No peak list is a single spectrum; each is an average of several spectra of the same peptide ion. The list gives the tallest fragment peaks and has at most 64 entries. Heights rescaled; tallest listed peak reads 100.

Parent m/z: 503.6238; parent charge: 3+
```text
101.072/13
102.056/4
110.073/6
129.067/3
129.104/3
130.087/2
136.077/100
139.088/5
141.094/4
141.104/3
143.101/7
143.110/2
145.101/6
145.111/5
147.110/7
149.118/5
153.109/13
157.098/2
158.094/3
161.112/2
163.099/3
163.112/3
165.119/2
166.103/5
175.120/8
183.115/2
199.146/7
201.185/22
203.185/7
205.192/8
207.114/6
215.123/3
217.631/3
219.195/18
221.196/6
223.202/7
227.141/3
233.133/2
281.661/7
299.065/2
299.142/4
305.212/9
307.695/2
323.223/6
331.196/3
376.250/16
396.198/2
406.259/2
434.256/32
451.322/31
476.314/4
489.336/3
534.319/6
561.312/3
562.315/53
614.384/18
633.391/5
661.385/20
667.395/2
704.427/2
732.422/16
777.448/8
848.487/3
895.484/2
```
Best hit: [iTRAQ8plex]-EQVAYYK[iTRAQ8plex] [confident]
PTMs: an iTRAQ 8-plex tag on the N-terminus and an iTRAQ 8-plex tag on K7 | Formula: C56[13C]14H109N15[15N]2O19 | Share of listed intensity explained: 57% | Cleavages seen: 6 of 6 | Source protein: Pyruvate dehydrogenase E1 component (aceE, P0AFG8) | Protein's organism: Escherichia coli
Explained peaks: {"Imm-Q": 101.072, "Imm-E": 102.056, "Imm-Y": 136.077, "intact tag": 305.212, "y(2)(2+)": 307.695, "a(1)": 406.259, "b(1)": 434.256, "y(1)": 451.322, "a(2)": 534.319, "b(2)": 562.315, "y(2)": 614.384, "a(3)": 633.391, "b(3)": 661.385, "a(4)": 704.427, "b(4)": 732.422, "y(3)": 777.448, "y(4)": 848.487, "b(5)": 895.484}

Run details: Sampled organism(s): Escherichia coli. Fragmented by HCD.